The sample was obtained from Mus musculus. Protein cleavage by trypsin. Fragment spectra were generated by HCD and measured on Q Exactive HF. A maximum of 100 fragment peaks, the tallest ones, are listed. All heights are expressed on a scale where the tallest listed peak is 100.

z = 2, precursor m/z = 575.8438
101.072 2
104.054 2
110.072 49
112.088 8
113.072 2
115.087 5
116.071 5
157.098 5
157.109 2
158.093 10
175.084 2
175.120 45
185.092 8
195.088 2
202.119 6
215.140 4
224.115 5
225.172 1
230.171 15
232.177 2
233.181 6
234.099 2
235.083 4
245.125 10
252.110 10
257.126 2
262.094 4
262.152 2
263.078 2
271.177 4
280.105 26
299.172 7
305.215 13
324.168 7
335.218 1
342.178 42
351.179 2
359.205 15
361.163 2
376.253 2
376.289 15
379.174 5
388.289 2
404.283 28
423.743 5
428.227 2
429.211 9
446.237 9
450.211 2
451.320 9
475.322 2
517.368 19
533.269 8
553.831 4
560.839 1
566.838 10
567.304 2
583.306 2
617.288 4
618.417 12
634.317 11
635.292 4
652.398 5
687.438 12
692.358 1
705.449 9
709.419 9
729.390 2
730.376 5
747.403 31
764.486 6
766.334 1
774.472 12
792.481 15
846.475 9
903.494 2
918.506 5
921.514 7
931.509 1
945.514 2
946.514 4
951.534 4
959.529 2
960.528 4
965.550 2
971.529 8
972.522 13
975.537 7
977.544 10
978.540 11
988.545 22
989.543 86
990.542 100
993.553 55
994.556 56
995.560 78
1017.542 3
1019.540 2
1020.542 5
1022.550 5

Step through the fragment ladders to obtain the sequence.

The precursor m/z of 575.8438 at charge 2+ translates to a neutral mass of 1149.673 Da.

The y ladder begins at 19.018 (water plus a proton) and is read from the C-terminus:
y1 175.120: +156.102 = R
y2 262.152: +87.032 = S
y3 359.205: +97.053 = P
y4 446.237: +87.032 = S
y5 533.269: +87.032 = S
y6 634.317: +101.048 = T
y7 747.403: +113.086 = L/I
Difference between MH+ and the last y ion: 403.28 = V with the terminal +304.21

b ions: N-terminus first, starting mass one proton (1.007):
b1 404.283: +403.276 = V with the terminal +304.21
b2 517.368: +113.085 = L/I
b3 618.417: +101.049 = T
b4 705.449: +87.032 = S
b5 792.481: +87.032 = S
MH+ - H2O - last b ion: 340.19 = residues left unassigned

The sequence assigned to this spectrum is [+304.2071]-VLTSSPSR, and its computed mass is 1149.668 Da. The mass differences alone cannot distinguish L from I.

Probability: 0.99
Ions assigned: y1 175.120 | y3-NH3 342.178 | y7 747.403 | b1 404.283 | b2 517.368 | a1 376.289 | b5 792.481 | y3 359.205 | intact tag 305.215 | b5-H2O 774.472 | b3 618.417 | b4-H2O 687.438 | y6 634.317 | y1-NH3 158.093 | precursor-H2O²⁺ 566.838 | y2-NH3 245.125 | y4-NH3 429.211 | b4 705.449 | y4 446.237 | y5 533.269 | Imm-R-NH3 112.088 | a5 764.486 | y7-NH3 730.376 | y6-NH3 617.288 | y7-H2O 729.390 | y4-H2O 428.227 | y1-H2O 157.109 | y2 262.152